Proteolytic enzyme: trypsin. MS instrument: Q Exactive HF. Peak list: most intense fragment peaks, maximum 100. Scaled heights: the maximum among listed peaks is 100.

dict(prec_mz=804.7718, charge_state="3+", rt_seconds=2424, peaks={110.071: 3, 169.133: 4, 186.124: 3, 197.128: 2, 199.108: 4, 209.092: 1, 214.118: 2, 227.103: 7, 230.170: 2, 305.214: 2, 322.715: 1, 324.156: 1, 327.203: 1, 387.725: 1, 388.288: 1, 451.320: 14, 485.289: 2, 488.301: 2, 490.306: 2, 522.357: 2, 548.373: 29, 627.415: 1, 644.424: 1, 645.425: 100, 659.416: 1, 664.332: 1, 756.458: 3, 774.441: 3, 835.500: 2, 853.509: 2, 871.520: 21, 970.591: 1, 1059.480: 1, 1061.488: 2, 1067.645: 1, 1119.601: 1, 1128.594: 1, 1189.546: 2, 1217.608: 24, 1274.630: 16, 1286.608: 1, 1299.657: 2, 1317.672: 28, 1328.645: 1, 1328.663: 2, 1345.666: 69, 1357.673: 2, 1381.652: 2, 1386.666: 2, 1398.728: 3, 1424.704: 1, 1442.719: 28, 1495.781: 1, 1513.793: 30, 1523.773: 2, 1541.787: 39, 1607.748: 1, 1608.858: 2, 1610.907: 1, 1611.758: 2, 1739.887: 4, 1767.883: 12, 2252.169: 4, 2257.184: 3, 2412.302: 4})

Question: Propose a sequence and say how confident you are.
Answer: [TMTpro]-SRPEPSSGDGAPVPEPPK[TMTpro] (prob. 0.98)

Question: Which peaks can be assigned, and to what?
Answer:
| m/z | ion |
|---|---|
| 169.133 | internal-PV-28 |
| 197.128 | internal-PV |
| 199.108 | internal-PE-28 |
| 209.092 | internal-PE-18 |
| 227.103 | internal-PE |
| 305.214 | intact tag |
| 324.156 | internal-PEP |
| 387.725 | b4^2 |
| 451.320 | y1 |
| 548.373 | y2 |
| 627.415 | y3-18 |
| 645.425 | y3 |
| 664.332 | b11-18^2 |
| 756.458 | y4-18 |
| 774.441 | b4 |
| 853.509 | y5-18 |
| 871.520 | y5 |
| 970.591 | y6 |
| 1067.645 | y7 |
| 1217.608 | b9 |
| 1274.630 | b10 |
| 1317.672 | a11 |
| 1328.645 | b11-17 |
| 1345.666 | b11 |
| 1424.704 | b12-18 |
| 1442.719 | b12 |
| 1513.793 | a13 |
| 1523.773 | b13-18 |
| 1541.787 | b13 |
| 1739.887 | a15 |
| 1767.883 | b15 |
| 2412.302 | precursor |

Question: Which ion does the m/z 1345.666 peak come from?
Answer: m/z 1345.666 corresponds to b11, i.e. the first 11 residues (SRPEPSSGDGA), charge 1+.

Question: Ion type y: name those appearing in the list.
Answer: y1, y2, y3, y5, y6 and y7.